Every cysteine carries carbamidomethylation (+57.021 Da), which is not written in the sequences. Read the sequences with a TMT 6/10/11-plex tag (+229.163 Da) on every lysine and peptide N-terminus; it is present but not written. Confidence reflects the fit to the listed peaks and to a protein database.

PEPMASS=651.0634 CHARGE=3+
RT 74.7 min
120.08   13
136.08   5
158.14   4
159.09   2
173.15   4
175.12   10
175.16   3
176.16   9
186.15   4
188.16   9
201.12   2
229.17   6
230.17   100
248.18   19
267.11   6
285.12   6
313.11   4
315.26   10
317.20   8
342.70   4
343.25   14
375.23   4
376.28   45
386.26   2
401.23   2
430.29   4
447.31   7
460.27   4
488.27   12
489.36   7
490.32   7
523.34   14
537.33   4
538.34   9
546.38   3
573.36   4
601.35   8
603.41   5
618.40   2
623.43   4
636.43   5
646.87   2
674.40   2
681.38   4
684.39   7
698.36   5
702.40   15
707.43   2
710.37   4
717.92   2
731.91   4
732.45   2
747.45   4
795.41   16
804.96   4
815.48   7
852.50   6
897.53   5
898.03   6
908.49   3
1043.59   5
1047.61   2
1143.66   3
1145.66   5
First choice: LFLEKDEEIK (secure)
Mods: only the fixed ones; Molecular formula: C82[13C]12H154N15[15N]3O25; Calculated mass: 1950.1646 Da; Precursor mass error: +1.9 ppm; Share of listed intensity explained: 42%; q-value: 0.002; From protein: Thyroid hormone receptor interactor 11 (Trip11, B2RY51); Residues: 954-963; Organism: Mus musculus; Measured neutral mass: 1950.168 Da; Residues whose order the peaks leave open: K5-D6
Assignments: y1 = 376.28, y2 = 489.36, y3 = 618.40, y4 = 747.45, y9²⁺ = 804.96, b1 = 343.25, b2 = 490.32, b3 = 603.41, b4 = 732.45, b8²⁺ = 731.91, a1 = 315.26, immonium F = 120.08, whole tag = 230.17

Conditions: The sample analysed here came from Mus musculus. Proteins were proteolysed with trypsin. The instrument was Q Exactive HF.